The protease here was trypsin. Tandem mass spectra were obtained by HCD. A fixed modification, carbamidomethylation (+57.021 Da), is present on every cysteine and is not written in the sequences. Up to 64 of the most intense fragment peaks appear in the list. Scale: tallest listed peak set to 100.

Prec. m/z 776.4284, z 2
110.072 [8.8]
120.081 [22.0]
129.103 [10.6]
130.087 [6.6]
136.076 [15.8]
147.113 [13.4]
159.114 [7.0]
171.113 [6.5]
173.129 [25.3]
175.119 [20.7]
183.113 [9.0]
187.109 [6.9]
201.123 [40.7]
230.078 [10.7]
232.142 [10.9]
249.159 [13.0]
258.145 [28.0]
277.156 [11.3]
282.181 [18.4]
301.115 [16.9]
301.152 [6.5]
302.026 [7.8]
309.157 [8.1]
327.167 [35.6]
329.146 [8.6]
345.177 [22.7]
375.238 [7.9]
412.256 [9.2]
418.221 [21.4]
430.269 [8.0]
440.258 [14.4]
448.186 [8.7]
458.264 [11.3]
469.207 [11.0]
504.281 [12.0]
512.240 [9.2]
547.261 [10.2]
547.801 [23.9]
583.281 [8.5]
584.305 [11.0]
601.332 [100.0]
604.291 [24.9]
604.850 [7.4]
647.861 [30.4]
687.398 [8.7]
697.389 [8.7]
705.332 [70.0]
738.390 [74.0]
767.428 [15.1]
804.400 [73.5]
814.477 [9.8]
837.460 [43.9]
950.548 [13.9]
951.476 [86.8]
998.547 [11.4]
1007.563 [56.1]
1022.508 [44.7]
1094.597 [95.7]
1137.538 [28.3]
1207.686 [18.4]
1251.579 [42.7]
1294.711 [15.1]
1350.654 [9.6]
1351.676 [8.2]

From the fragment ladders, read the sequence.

The uncharged mass of the precursor at m/z 776.4284 (2+) is 1550.842 Da.

For the y series, read from the C-terminus and start from water plus a proton (19.018):
y1 175.119: +156.101 = R
y3 375.238: +200.119 = a mass that would fit L/I + S, or T + V
y4 504.281: +129.043 = E
y5 601.332: +97.051 = P
y6 738.390: +137.058 = H
y7 837.460: +99.070 = V
y8 950.548: +113.088 = L/I
y9 1007.563: +57.015 = G
y10 1094.597: +87.034 = S
y11 1207.686: +113.089 = L/I
y12 1294.711: +87.025 = S
From the last y ion to the intact peptide (MH+): 257.14 = a mass that would fit E + K, or R + T

The b ions, taken from the N-terminus, build up from a proton (1.007):
b? 258.145: +257.138 = a mass that would fit E + K, or R + T
b? 345.177: +87.032 = S
b? 458.264: +113.087 = L/I
b? 814.477: +356.213 = residues not identified by this step

Combined: {257.138}SLSGLVHPE{200.119}R. These steps give only the mass of each gap. L stands for leucine or isoleucine, which have the same mass.

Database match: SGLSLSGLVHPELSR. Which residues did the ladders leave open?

257.138 = SGL (calculated 257.138)
200.119 = LS (calculated 200.116)
The peptide's calculated mass is 1550.842 Da.

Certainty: 0.99
Annotated peaks: 110.072 [imm H]; 171.113 [int. GL]; 173.129 [int. LS-CO]; 175.119 [y1+]; 183.113 [int. LS-H2O]; 201.123 [int. LS]; 258.145 [b3+]; 327.167 [b4-H2O+]; 345.177 [b4+]; 375.238 [y3+]; 430.269 [a5+]; 458.264 [b5+]; 504.281 [y4+]; 547.801 [y10++]; 584.305 [b7-H2O+]; 601.332 [y5+]; 647.861 [y12++]; 697.389 [b8-H2O+]; 738.390 [y6+]; 767.428 [parent-H2O++]; 814.477 [b9+]; 837.460 [y7+]; 950.548 [y8+]; 1007.563 [y9+]; 1094.597 [y10+]; 1207.686 [y11+]; 1294.711 [y12+]